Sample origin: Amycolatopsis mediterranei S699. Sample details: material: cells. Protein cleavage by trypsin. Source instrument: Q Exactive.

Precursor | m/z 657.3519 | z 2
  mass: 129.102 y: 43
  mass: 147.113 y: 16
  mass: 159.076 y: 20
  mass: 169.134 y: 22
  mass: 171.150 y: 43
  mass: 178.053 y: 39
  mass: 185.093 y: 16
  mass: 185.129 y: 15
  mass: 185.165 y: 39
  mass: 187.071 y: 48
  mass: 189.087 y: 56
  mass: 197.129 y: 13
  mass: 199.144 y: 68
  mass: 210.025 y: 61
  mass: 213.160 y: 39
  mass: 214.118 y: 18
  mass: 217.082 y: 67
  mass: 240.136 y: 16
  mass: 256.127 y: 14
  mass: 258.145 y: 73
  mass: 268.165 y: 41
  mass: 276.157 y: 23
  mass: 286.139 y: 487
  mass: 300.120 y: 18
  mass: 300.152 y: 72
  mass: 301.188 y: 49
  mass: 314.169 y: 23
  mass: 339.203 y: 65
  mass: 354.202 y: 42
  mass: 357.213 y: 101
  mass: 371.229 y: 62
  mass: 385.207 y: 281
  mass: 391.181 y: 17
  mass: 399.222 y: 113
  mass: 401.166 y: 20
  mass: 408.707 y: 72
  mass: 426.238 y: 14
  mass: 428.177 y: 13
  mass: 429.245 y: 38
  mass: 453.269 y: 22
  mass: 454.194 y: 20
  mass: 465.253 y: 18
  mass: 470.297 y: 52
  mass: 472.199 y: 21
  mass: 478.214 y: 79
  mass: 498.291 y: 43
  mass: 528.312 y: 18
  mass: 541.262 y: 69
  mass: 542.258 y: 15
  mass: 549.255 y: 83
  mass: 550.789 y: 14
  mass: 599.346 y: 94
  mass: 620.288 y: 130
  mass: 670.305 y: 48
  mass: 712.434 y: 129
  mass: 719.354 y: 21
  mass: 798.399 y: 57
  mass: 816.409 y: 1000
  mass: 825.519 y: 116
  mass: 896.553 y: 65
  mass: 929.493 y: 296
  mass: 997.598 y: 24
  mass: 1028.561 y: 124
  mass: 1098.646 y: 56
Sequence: ADVVLPVAASDEK (confidence 99%)
PTMs: none
Molecular formula: C57H96N14O21
Precursor error: +1.4 ppm
Bonds covered: 11 of 12
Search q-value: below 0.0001
Protein match: NADH-quinone oxidoreductase (RAM_02695, A0A9R0NR27)
Residues: 632-644
Organism: Amycolatopsis mediterranei
Order not shown by the fragments: A1-D2
Identified fragments: 129.102 = y1-H2O; 147.113 = y1; 159.076 = a2; 169.134 = internal PV-CO; 171.150 = internal VV-CO; 185.165 = internal VL-CO; 187.071 = b2; 197.129 = internal PV; 199.144 = internal VV; 213.160 = internal VL; 258.145 = a3; 268.165 = internal PVA; 276.157 = y2; 286.139 = b3; 314.169 = internal DVV; 339.203 = internal PVAA; 357.213 = a4; 385.207 = b4; 391.181 = y3; 408.707 = y8²⁺; 465.253 = y9²⁺; 470.297 = a5; 478.214 = y4; 498.291 = b5; 541.262 = internal PVAASD; 549.255 = y5; 620.288 = y6; 719.354 = y7; 798.399 = y8-H2O; 816.409 = y8; 929.493 = y9; 1028.561 = y10
Probable co-eluting peptide: SETTALIAVQGPK, 2+, precursor 657.87. Ions: 217.082 = b2; 301.188 = y3; 429.245 = y4; 528.312 = y5; 599.346 = y6; 712.434 = y7; 825.519 = y8; 896.553 = y9; 997.598 = y10; 1098.646 = y11